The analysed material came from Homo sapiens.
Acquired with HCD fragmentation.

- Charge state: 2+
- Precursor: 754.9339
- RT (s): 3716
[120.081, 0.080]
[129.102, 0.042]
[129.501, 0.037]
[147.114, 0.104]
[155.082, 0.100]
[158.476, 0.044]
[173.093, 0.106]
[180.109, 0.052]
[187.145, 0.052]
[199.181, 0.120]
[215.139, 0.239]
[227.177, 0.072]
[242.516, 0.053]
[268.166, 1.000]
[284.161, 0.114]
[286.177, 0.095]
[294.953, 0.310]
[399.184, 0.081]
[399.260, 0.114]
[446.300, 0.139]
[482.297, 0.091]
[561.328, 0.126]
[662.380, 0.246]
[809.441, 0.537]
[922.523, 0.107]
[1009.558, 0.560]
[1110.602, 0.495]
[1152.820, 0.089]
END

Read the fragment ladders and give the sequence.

With a charge of 2+, the precursor at m/z 754.9339 amounts to 1507.853 Da as a neutral molecule.

Reading the y ions from the C-terminus, with water plus a proton (19.018) as the start:
y1 147.114: +128.096 = K
y(n) 446.300: +299.186 = a gap of unknown composition
y(n) 561.328: +115.028 = D
y(n) 662.380: +101.052 = T
y(n) 809.441: +147.061 = F
y(n) 922.523: +113.082 = L/I
y(n) 1009.558: +87.035 = S
y(n) 1110.602: +101.044 = T
Last y ion to whole peptide (MH+): 398.26 = a gap of unknown composition

b series from the N-terminal end, starting value H+ (1.007):
b2 173.093: +172.086 = possibly A + T (order not shown)
b3 286.177: +113.084 = L/I
b4 399.260: +113.083 = L/I

So far the sequence reads [172.086]LLTSLFTD[299.186]K, with masses in place of the unread parts. I and L are not distinguished.

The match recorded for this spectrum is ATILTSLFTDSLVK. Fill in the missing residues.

- AT: calculated 172.085, observed 172.086
- SLV: calculated 299.185, observed 299.186
Total: 1507.850 Da calculated, 1507.853 Da from the precursor.

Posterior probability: 0.99
Fragment ions:
m/z 147.114: y1
m/z 446.300: y4
m/z 561.328: y5
m/z 662.380: y6
m/z 809.441: y7
m/z 922.523: y8
m/z 1009.558: y9
m/z 1110.602: y10
m/z 173.093: b2
m/z 286.177: b3
m/z 399.260: b4
m/z 129.102: y1-H2O
m/z 155.082: b2-H2O
m/z 268.166: b3-H2O
m/z 482.297: b5-H2O
m/z 187.145: TI-CO internal
m/z 199.181: IL-CO internal
m/z 215.139: TI internal
m/z 227.177: IL internal
m/z 120.081: immonium F